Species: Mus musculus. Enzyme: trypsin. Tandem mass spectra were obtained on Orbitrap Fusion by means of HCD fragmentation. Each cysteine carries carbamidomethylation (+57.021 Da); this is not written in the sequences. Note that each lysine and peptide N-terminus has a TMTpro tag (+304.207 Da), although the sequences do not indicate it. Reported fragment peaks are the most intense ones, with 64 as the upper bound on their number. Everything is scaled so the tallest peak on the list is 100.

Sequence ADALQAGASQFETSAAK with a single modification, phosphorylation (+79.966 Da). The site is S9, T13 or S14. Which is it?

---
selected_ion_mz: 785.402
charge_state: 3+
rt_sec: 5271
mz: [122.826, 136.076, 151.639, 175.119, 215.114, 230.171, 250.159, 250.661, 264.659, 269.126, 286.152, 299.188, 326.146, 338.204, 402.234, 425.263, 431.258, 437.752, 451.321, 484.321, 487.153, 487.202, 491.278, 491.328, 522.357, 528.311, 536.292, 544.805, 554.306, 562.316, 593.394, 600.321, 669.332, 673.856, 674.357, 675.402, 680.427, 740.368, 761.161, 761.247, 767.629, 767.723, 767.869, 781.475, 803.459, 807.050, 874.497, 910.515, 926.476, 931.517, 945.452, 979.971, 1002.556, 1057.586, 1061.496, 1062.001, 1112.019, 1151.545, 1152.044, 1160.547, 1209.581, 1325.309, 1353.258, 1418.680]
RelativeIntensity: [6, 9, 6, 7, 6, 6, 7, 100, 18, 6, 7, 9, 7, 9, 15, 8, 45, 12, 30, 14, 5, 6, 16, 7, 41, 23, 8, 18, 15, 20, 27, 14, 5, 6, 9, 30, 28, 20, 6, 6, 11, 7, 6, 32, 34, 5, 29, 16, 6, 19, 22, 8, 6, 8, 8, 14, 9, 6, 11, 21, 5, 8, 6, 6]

ion(s): y5+ at 781.475, y6+ at 910.515 and y7+ at 1057.586 | fits: S9 | does not fit: T13. With the modification on S9 there is a fit to y4+ at 680.427, y5+ at 781.475 and y6+ at 910.515; with it on S14 there is not. The modification resides on S9; written in full, ADALQAGAS(+79.97)QFETSAAK.

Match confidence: high, 99%
What each peak is: 451.321 (y1+); 491.278 (b2+); 522.357 (y2+); 562.316 (b3+); 593.394 (y3+); 675.402 (b4+); 680.427 (y4+); 781.475 (y5+); 803.459 (b5+); 874.497 (b6+); 910.515 (y6+); 931.517 (b7+); 1002.556 (b8+); 1057.586 (y7+); 1151.545 (b9-H2O+)